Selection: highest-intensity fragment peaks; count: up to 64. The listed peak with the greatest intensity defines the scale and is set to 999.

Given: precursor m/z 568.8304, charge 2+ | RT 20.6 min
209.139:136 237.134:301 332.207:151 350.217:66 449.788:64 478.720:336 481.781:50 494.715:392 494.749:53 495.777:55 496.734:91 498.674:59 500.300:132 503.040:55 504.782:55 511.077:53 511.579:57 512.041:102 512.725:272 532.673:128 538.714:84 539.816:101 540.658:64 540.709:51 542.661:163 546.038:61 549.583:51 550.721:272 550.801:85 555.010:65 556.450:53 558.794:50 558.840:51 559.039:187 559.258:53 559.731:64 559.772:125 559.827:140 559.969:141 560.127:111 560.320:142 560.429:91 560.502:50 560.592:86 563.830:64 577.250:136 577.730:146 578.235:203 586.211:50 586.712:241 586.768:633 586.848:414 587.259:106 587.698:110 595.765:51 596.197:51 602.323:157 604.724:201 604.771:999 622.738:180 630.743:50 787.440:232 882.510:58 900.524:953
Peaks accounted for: y6 = 602.32; y8 +GK = 787.44; y9 +I = 900.52; y10^2+ +V = 500.30; b2 +HV = 237.13; b3 +I = 350.22; b10^2+ = 495.78; b3-H2O = 332.21; a2 = 209.14; prec-H2O^2+ = 559.83; prec-NH3^2+ = 560.32
Peptide call: HVIGKGGNNIK (very strong)
Mods: none
Molecular formula: C49H85N17O14
Calculated monoisotopic mass: 1135.6462 Da
Mass error: +0.0 ppm
Explained intensity: 25%
Bond coverage: 5 of 10
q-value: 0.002
Taxon: Homo sapiens
Precursor neutral mass: 1135.646 Da

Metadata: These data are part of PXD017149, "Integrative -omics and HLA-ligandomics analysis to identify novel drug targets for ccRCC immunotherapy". Derived from Homo sapiens. The sample: material: tumor tissue; clinical group: clear cell renal cell carcinoma; extract: HLA class I peptides (W6/32 immunoprecipitation). No protease step here; the peptides were measured undigested. These are CID spectra acquired on LTQ Orbitrap.